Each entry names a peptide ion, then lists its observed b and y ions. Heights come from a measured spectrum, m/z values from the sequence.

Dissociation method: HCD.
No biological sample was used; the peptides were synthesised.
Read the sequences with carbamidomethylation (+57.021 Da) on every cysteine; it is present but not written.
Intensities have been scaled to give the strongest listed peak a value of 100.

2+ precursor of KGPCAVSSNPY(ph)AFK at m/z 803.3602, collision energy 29
147.113 | 34.0 "y1"
294.181 | 56.0 "y2"
365.218 | 42.0 "y3"
613.313 | 50.0 "b6"
621.255 | 25.0 "b11(2+)"
656.773 | 38.0 "b12(2+)"
700.345 | 18.0 "b7"
705.301 | 73.0 "y5"
710.802 | 100.0 "y12(2+)"
730.307 | 10.0 "b13(2+)"
739.313 | 48.0 "y13(2+)"
787.377 | 10.0 "b8"
819.344 | 19.0 "y6"
901.420 | 89.0 "b9"
906.376 | 21.0 "y7"
993.408 | 96.0 "y8"
1092.476 | 46.0 "y9"
1163.513 | 28.0 "y10"
1241.502 | 21.0 "b11"
1312.539 | 53.0 "b12"
1323.544 | 8.0 "y11"
1459.608 | 32.0 "b13"
1477.618 | 37.0 "y13"

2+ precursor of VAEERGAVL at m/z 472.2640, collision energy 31
132.102 | 29.0 "y1"
171.113 | 29.0 "b2"
231.170 | 9.0 "y2"
300.155 | 1.0 "b3"
357.182 | 4.0 "b7(2+)"
515.330 | 7.0 "y5"
585.299 | 3.0 "b5"
642.321 | 16.0 "b6"
644.373 | 27.0 "y6"
713.358 | 73.0 "b7"
773.415 | 99.0 "y7"
812.426 | 34.0 "b8"
844.452 | 100.0 "y8"

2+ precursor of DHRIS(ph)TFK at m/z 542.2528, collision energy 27
147.113 | 10.0 "y1"
253.093 | 5.0 "b2"
294.181 | 4.0 "y2"
395.229 | 5.0 "y3"
409.194 | 7.0 "b3"
484.739 | 100.0 "y7(2+)"
522.278 | 7.0 "b4"
562.227 | 5.0 "y4"
675.311 | 4.0 "y5"
831.412 | 3.0 "y6"
937.393 | 3.0 "b7"

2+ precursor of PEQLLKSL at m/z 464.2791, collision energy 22
132.102 | 12.0 "y1"
219.134 | 92.0 "y2"
227.103 | 98.0 "b2"
347.229 | 43.0 "y3"
355.161 | 59.0 "b3"
355.216 | 13.0 "b6(2+)"
398.732 | 67.0 "b7(2+)"
460.313 | 29.0 "y4"
468.245 | 40.0 "b4"
573.397 | 25.0 "y5"
581.329 | 77.0 "b5"
701.456 | 100.0 "y6"
709.424 | 62.0 "b6"
830.498 | 38.0 "y7"

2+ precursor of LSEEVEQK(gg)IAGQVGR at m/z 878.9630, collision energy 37
175.119 | 20.0 "y1"
201.123 | 25.0 "b2"
232.140 | 26.0 "y2"
330.166 | 13.0 "b3"
331.209 | 17.0 "y3"
459.209 | 22.0 "b4"
459.267 | 6.0 "y4"
516.289 | 60.0 "y5"
558.277 | 5.0 "b5"
587.326 | 100.0 "y6"
700.410 | 85.0 "y7"
942.548 | 52.0 "y8"
1070.607 | 48.0 "y9"
1199.649 | 73.0 "y10"
1298.718 | 23.0 "y11"
1427.760 | 7.0 "y12"
1556.803 | 3.0 "y13"

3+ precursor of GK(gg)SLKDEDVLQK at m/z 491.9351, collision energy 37
147.113 | 64.0 "y1"
275.171 | 50.0 "y2"
300.167 | 11.0 "b2"
387.199 | 6.0 "b3"
388.255 | 69.0 "y3"
487.324 | 36.0 "y4"
487.761 | 59.0 "y8(2+)"
494.241 | 8.0 "b8(2+)"
544.303 | 12.0 "y9(2+)"
587.819 | 68.0 "y10(2+)"
602.351 | 39.0 "y5"
731.393 | 29.0 "y6"
846.420 | 100.0 "y7"
872.447 | 9.0 "b7"
974.515 | 54.0 "y8"
987.474 | 23.0 "b8"
1086.543 | 14.0 "b9"
1174.631 | 8.0 "y10"